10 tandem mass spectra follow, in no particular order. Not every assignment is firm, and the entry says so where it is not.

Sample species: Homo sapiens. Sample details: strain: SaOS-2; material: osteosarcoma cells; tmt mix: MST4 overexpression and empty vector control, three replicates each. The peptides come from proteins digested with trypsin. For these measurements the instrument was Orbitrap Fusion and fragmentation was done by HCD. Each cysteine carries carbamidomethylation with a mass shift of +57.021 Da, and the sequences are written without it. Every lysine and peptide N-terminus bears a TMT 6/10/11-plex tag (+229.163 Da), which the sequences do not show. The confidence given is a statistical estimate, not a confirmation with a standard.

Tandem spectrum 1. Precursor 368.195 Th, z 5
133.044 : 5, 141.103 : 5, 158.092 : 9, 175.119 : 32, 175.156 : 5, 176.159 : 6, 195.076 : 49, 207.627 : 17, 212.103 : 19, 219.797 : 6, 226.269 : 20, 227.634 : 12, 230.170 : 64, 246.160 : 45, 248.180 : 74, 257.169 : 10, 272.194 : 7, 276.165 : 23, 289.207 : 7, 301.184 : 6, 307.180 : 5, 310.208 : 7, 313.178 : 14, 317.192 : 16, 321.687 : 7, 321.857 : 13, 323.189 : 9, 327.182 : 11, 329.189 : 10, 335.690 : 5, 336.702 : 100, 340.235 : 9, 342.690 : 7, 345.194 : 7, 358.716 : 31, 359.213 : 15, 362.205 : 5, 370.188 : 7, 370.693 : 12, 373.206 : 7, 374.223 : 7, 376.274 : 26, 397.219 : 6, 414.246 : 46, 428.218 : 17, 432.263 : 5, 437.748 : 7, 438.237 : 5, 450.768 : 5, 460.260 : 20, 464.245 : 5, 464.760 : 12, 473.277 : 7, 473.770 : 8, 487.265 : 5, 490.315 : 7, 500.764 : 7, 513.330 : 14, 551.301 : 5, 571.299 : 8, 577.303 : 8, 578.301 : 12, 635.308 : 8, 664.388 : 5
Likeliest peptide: unassigned

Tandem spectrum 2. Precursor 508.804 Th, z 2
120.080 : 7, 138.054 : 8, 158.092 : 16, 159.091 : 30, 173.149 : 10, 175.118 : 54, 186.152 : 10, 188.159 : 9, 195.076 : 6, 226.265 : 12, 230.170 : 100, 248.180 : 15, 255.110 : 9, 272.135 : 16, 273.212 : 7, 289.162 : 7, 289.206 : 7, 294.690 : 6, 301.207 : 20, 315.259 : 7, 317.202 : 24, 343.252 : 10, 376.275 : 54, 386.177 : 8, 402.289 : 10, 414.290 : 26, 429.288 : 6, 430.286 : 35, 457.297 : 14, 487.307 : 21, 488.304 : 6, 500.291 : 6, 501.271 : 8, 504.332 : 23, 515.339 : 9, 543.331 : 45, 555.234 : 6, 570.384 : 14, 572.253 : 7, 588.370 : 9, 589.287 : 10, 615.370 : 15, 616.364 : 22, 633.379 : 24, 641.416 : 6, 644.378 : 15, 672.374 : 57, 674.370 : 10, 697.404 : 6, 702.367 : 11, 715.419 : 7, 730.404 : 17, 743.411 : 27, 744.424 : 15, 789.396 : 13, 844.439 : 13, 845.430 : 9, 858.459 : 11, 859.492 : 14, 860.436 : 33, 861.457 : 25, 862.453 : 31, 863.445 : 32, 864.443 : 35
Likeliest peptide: LNLASNR [highly likely, 85%]
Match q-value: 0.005
Peak annotations: 175.12: y1; 289.16: y2; 674.37: y6; 343.25: b1; 457.30: b2; 570.38: b3; 641.42: b4; 158.09: y1-NH3; 272.14: y2-NH3; 315.26: a1; 500.29: parent-NH3^2; 230.17: cleaved tag

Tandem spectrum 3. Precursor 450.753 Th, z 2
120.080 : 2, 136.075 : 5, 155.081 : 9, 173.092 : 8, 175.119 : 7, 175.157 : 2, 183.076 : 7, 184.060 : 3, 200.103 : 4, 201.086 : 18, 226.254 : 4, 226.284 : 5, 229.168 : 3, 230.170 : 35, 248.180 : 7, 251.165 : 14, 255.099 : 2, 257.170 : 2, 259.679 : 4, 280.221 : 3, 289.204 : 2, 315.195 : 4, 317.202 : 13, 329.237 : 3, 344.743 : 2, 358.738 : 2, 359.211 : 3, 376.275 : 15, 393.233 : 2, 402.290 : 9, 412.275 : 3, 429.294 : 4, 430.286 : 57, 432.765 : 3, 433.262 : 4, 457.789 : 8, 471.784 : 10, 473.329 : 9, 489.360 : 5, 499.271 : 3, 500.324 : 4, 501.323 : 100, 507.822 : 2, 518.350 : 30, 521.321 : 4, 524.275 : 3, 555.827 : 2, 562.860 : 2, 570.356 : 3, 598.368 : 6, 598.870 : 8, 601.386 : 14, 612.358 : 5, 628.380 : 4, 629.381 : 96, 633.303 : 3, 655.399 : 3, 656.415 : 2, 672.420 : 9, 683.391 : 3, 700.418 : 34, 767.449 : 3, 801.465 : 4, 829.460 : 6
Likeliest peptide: no reliable match

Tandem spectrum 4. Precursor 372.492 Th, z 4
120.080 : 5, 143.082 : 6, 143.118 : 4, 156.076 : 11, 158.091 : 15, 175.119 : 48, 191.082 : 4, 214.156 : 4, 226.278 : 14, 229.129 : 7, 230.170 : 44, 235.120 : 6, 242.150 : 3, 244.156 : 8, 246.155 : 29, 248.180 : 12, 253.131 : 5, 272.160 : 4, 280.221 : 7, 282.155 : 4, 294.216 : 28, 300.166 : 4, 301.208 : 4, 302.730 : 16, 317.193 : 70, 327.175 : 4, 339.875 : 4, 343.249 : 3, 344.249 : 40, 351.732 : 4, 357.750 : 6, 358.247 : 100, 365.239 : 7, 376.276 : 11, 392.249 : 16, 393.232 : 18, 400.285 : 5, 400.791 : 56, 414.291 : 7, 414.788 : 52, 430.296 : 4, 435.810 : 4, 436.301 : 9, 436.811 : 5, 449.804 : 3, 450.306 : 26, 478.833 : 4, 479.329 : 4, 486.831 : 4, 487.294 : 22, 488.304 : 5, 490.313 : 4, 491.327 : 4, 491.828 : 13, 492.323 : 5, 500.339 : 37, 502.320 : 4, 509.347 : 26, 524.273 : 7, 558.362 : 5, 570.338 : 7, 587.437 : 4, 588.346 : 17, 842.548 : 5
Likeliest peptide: unassigned

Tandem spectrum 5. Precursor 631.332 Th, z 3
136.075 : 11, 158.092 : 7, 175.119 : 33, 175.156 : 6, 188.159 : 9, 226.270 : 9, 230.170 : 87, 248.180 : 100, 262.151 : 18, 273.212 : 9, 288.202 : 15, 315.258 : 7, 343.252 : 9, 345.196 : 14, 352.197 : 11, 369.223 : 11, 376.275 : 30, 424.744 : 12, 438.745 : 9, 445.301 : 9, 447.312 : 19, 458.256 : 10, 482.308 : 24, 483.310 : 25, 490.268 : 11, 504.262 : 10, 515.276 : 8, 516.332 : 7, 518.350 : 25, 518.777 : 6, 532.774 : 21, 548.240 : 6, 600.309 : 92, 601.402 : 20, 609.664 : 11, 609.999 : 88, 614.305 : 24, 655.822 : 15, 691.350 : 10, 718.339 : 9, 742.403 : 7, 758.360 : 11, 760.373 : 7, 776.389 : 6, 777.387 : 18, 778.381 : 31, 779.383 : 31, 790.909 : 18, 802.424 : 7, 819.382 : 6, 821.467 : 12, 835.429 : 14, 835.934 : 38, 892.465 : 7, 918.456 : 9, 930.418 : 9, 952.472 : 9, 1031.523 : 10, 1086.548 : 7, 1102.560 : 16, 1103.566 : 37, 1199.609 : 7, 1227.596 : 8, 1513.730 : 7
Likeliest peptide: not identified

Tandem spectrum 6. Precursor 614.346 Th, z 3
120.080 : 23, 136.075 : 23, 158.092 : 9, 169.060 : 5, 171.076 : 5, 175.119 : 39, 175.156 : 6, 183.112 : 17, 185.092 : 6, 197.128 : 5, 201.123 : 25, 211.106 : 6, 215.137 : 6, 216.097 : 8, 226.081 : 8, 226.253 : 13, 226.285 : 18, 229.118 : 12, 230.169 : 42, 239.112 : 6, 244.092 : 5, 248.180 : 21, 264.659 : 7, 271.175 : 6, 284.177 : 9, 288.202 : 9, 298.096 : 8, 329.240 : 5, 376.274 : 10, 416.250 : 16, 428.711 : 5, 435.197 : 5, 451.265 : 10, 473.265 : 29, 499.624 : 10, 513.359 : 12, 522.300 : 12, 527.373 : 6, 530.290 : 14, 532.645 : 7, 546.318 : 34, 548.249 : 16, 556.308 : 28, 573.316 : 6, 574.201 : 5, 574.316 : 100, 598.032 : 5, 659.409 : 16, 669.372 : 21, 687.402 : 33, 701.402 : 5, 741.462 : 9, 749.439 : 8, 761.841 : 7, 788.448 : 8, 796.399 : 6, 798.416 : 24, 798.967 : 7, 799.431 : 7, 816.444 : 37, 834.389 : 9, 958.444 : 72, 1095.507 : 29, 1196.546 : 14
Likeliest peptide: none found

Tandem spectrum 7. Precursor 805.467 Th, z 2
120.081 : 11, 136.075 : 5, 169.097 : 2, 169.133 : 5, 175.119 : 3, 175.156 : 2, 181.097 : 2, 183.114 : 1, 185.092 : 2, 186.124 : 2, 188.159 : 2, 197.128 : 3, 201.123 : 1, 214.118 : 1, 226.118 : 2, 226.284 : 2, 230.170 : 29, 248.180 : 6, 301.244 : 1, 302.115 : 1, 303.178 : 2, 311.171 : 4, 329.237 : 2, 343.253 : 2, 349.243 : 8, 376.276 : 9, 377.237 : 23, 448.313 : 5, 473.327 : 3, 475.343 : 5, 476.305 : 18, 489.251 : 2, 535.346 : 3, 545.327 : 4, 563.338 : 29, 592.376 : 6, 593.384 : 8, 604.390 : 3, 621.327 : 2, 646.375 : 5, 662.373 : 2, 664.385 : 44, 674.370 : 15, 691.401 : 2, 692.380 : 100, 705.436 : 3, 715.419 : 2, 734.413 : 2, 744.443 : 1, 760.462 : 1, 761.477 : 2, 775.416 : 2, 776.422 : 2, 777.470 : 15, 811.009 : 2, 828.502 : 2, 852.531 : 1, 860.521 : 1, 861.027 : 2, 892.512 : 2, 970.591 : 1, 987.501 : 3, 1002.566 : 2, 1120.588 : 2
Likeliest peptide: no peptide assigned

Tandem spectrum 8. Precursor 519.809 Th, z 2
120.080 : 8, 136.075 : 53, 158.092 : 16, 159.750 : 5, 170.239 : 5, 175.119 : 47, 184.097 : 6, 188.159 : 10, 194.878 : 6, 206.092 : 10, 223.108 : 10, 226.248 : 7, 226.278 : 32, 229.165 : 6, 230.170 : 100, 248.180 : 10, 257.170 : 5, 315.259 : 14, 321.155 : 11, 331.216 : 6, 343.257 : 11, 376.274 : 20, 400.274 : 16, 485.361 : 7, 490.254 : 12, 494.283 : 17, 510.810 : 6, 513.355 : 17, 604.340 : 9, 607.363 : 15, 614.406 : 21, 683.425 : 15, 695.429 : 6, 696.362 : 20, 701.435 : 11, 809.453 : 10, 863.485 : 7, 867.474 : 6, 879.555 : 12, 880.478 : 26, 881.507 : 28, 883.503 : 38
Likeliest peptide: LGLTSYR [highly likely, 90%]
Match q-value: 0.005 | Species: Homo sapiens
Peak annotations: 175.12: y1; 696.36: y6; 343.26: b1; 400.27: b2; 513.36: b3; 614.41: b4; 701.44: b5; 158.09: y1-NH3; 321.16: y2-NH3; 683.43: b5-H2O; 315.26: a1; 485.36: a3; 510.81: parent-H2O^2; 136.08: Imm-Y; 230.17: cleaved tag

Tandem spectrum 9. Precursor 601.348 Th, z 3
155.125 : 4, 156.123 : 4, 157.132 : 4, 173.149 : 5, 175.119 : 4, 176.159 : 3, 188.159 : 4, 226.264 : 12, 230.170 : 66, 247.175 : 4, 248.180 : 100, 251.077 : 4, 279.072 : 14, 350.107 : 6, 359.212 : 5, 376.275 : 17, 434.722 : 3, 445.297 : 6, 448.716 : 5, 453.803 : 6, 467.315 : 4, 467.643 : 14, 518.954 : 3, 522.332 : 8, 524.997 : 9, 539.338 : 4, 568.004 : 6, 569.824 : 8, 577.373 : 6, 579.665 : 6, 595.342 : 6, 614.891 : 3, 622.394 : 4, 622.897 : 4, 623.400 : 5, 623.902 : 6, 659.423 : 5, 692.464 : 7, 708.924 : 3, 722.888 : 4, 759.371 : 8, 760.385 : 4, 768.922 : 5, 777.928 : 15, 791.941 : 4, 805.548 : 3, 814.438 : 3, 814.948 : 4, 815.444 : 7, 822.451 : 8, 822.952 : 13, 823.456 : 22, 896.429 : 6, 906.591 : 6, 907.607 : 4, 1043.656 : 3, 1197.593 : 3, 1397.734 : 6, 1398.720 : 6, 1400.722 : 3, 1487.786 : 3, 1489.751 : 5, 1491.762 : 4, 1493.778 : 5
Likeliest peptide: unassigned

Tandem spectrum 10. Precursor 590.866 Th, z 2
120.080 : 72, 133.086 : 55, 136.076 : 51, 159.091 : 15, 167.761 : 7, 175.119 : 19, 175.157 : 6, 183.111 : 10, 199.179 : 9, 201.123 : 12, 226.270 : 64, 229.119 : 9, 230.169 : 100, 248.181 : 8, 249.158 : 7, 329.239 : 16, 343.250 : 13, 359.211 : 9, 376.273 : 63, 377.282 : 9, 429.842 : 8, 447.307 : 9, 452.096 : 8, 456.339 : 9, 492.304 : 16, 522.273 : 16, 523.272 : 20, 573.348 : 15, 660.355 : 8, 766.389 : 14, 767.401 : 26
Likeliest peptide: not identified